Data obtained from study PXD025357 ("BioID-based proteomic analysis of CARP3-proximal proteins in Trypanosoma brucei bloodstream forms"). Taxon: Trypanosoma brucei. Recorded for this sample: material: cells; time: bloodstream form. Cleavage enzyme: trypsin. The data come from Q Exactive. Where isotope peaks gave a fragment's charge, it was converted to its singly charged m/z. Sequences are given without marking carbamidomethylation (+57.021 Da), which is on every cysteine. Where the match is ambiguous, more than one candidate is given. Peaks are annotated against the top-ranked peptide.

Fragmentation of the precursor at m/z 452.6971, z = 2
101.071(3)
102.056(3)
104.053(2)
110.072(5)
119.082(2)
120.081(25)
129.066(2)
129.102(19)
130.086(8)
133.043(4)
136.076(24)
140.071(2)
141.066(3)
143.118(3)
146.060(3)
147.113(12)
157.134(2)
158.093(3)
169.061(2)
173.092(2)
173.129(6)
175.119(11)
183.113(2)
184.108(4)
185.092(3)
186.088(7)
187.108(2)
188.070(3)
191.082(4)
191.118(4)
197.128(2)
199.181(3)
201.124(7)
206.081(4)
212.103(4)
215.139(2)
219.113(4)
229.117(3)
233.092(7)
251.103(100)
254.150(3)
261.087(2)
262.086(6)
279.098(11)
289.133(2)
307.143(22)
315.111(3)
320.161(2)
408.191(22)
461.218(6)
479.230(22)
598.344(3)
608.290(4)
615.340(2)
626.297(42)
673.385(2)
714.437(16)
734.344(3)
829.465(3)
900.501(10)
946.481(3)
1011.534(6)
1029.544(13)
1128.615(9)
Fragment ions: 251.103 a2, 626.297 y5, 120.081 Imm-F, 136.076 Imm-Y, 408.191 y3, 307.143 y2, 479.230 y4, 129.102 y1-H2O, 147.113 y1, 279.098 b2, 130.086 y1-NH3, 461.218 y4-H2O, 262.086 TC internal, 608.290 y5-H2O, 133.043 Imm-C(cam), 219.113 FA internal, 191.118 FA-CO internal, 289.133 y2-H2O, 320.161 FAT internal, 261.087 b2-H2O, 173.092 AT internal
Top candidate: DYFATCK (99%)
Chemical formula: C40H57N9O13S
Precursor mass error: -0.0 ppm
Cleavages seen: 5 of 6
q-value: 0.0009
From protein: Phosphoenolpyruvate carboxykinase (ATP), glycosomal (P13735)
Protein's organism: Trypanosoma brucei
Neutral mass: 903.380 Da